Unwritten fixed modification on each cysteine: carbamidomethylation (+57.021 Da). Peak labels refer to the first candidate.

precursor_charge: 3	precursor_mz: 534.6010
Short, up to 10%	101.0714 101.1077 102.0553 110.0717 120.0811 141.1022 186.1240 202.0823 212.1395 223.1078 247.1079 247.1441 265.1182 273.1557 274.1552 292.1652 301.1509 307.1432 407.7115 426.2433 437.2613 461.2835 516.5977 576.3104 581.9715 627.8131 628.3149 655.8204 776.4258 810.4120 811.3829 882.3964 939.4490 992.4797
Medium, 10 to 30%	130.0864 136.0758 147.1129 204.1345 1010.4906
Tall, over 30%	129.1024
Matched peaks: 147.1129 = y1 +K; 204.1345 = y2 +G; 810.4120 = y7; 939.4490 = y8 +E; 1010.4906 = y9 +A; 655.8204 = y13 2+; 292.1652 = b2 +KY; 129.1024 = y1-H2O; 130.0864 = y1-NH3; 186.1240 = y2-H2O; 992.4797 = y9-H2O; 274.1552 = b2-H2O; 101.1077 = a1; 202.0823 = int(SGG); 301.1509 = int(SGGV); 102.0553 = imm. E; 136.0758 = imm. Y
ID: KYSGGVAEYRASEGK
Match confidence: strong
Chemical formula: C69H108N20O24
Calculated monoisotopic mass: 1600.7845 Da
Intensity explained: 68%
Cleavages seen: 6 of 14
From protein: GMP reductase 2 (Gmpr2, Q99L27)
Residues: 277-291
Protein's organism: Mus musculus
Order not shown by the fragments: K1-Y2, S3-V6, Y9-E13

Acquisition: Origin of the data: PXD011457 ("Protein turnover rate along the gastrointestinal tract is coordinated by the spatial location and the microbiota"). Material from Mus musculus was analysed. The sample: fraction: SAX fraction pH 11. The digestion used trypsin. Fragmentation method: HCD.